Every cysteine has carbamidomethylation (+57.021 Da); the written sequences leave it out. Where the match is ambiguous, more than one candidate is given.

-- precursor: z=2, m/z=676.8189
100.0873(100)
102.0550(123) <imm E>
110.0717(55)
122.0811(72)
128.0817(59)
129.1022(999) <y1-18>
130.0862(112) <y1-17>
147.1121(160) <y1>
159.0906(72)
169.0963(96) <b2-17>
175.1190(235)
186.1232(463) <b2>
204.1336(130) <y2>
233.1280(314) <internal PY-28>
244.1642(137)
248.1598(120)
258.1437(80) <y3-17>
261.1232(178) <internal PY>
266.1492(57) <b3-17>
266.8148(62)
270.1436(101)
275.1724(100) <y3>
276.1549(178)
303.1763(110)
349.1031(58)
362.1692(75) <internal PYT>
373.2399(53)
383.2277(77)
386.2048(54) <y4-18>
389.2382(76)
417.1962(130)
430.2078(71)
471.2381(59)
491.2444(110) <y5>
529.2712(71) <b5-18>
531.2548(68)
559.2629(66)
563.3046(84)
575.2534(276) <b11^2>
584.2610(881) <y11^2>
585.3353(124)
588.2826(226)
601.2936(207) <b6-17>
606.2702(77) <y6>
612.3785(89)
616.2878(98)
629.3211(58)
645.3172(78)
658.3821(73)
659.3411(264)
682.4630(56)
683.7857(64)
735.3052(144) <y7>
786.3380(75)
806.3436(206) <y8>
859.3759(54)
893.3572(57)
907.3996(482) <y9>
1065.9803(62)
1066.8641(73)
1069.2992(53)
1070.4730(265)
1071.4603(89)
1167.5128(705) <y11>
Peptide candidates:
1. GKPYTAEDSEAGK (confident)
Modified residues: none
Molecular formula: C57H89N15O23
Precursor error: -1.7 ppm
Matched intensity: 61%
Protein match: Uncharacterized protein (AXG93_632s1170, A0A176WHR2)
Observed mass: 1351.623 Da

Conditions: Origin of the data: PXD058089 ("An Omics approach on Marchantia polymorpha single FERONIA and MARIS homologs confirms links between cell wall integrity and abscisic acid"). Sample origin: Marchantia polymorpha. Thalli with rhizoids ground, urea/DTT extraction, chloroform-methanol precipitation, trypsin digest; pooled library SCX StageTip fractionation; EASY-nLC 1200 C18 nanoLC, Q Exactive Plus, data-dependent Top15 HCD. The sample: run type: fraction series; material: thallus with rhizoids; pooled conditions: Tak-1, Tak-2, Mpfer-1, Mpmri-1; extract: strong cation exchange fractionation; fraction: SCX fraction 6. Protease used: trypsin. Acquired on Q Exactive Plus with HCD.